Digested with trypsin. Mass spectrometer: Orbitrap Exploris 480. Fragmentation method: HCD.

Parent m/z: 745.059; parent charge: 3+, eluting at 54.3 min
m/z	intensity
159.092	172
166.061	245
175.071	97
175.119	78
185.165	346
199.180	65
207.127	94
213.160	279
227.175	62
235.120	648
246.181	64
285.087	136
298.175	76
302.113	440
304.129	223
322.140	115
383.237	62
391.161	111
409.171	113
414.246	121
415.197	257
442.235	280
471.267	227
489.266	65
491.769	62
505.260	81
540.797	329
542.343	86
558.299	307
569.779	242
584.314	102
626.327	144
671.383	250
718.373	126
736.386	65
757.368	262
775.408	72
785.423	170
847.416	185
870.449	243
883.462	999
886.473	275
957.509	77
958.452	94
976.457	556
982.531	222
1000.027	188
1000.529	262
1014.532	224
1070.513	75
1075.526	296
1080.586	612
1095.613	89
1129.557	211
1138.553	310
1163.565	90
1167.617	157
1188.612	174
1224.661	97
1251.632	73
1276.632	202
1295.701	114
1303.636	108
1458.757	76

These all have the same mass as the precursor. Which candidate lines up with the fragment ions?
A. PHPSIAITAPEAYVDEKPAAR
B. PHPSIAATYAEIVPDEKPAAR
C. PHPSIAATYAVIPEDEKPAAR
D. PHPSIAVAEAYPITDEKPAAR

B, namely PHPSIAATYAEIVPDEKPAAR. b and y ions matched: 6 for A, 20 for B, 11 for C and 7 for D.

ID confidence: firm, 99%
Explained peaks: 883.462 y8, 235.120 b2, 1138.553 b11, 442.235 y8²⁺, 1000.529 y19²⁺+i, 671.383 y6, 569.779 b11²⁺, 982.531 y9, 1000.027 y19²⁺, 626.327 b12²⁺, 414.246 y4, 1295.701 y12, 1224.661 y11, 207.127 a2, 1095.613 y10, 542.343 y5, 505.260 b10²⁺, 175.119 y1, 1458.757 y13, 298.175 internal PSI, 1251.632 b12, 775.408 b8, 491.769 y9²⁺